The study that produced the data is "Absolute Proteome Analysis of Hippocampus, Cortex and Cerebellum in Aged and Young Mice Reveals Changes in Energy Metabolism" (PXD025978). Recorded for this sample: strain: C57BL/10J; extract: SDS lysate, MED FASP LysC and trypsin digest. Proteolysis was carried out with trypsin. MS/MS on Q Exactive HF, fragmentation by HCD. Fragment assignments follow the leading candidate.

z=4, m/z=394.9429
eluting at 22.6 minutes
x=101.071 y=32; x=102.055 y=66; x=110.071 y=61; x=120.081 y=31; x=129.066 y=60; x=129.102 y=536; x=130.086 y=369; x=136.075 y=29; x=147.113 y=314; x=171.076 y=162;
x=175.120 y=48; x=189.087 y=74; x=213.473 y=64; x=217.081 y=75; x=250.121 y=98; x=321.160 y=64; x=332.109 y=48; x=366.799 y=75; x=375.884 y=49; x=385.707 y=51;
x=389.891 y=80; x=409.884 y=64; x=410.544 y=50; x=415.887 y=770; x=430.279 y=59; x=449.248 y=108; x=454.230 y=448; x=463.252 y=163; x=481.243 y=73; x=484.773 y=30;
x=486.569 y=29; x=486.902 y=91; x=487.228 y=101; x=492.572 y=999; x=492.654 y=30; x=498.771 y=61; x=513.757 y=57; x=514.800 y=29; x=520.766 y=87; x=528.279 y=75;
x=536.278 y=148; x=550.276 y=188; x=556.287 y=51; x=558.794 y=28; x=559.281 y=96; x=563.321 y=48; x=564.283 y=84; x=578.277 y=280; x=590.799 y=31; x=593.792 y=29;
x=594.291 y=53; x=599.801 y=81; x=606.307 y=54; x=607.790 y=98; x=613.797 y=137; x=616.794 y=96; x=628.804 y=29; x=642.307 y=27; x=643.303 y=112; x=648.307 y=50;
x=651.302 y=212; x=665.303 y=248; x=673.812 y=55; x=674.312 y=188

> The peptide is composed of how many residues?
A total of 13 residues.

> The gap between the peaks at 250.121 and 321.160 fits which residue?
They sit 71.039 apart, and that matches alanine (A) (residue mass 71.037).

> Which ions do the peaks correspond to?
immonium Q 101.07, immonium E 102.06, y(1)-18 129.10, y(1)-17 130.09, y(1) 147.11, a(2) 189.09, b(2) 217.08, y(2) 250.12, y(3) 321.16, b(3) 332.11, y(10)^3 415.89, y(11)^3 454.23, y(8)^2 481.24, y(12)^3 492.57, b(9)^2 564.28, b(10)^2 628.80, y(6)-17 674.31

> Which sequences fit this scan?
1. TDDQRNRLQEACK (0.99)

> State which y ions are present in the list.
y1, y2, y3, y8, y10, y11 and y12.